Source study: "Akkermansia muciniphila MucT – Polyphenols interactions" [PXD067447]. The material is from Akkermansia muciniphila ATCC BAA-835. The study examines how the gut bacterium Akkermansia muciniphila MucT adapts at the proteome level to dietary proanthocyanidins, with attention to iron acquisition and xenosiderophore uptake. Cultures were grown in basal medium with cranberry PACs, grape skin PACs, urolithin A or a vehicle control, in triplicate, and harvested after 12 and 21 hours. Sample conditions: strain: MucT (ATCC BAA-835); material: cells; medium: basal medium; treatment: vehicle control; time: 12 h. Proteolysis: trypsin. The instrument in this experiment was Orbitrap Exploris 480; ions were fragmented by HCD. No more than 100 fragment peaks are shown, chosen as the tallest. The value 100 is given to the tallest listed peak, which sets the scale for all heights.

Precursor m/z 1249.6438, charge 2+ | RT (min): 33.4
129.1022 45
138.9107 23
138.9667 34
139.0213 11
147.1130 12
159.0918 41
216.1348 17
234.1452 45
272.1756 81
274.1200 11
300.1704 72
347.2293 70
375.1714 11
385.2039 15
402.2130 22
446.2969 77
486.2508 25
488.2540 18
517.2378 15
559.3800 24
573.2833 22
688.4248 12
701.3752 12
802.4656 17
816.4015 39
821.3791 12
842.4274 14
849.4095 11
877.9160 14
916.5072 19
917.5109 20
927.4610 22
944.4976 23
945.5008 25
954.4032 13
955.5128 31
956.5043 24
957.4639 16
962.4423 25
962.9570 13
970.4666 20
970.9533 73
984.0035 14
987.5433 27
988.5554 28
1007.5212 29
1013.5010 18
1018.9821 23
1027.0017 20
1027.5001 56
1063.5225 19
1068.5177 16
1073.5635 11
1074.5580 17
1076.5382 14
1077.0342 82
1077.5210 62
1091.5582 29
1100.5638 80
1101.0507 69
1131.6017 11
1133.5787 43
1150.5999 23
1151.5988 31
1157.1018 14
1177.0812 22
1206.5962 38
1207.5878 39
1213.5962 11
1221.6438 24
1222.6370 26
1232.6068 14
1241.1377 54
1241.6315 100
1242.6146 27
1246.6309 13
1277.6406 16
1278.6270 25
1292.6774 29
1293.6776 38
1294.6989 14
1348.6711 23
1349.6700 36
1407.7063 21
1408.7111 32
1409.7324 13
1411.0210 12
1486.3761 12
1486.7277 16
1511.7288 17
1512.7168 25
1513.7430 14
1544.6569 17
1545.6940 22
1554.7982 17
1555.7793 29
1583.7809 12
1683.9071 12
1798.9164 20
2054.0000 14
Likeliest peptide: WIWSKDKFDAAYANNEIVISK
Est. probability: 0.99
Mods: none
Formula: C117H172N28O33
Theoretical neutral mass: 2497.2642 Da
Mass error: +3.6 ppm
Share of listed intensity explained: 54%
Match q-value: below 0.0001
Protein's organism: Akkermansia muciniphila
Matched peaks:
mz,ion
129.1022,y1-H2O
147.1130,y1
159.0918,Imm-W
216.1348,y2-H2O
234.1452,y2
272.1756,a2
300.1704,b2
347.2293,y3
402.2130,internal WSK
446.2969,y4
486.2508,b3
517.2378,internal WSKD
559.3800,y5
573.2833,b4
688.4248,y6
701.3752,b5
802.4656,y7
816.4015,b6
916.5072,y8
917.5109,y8 M+1
927.4610,b7-NH3
944.4976,b7
945.5008,b7 M+1
970.4666,b16^2
987.5433,y9
988.5554,y9 M+1
1027.0017,b17^2
1073.5635,b8-H2O
1076.5382,b18^2
1091.5582,b8
1133.5787,y10-NH3
1150.5999,y10
1151.5988,y10 M+1
1206.5962,b9
1221.6438,y11
1222.6370,y11 M+1
1241.1377,prec-NH3^2
1241.6315,prec-NH3^2 M+1
1277.6406,b10
1292.6774,y12
1293.6776,y12 M+1
1348.6711,b11
1349.6700,b11 M+1
1407.7063,y13
1408.7111,y13 M+1
1511.7288,b12
1554.7982,y14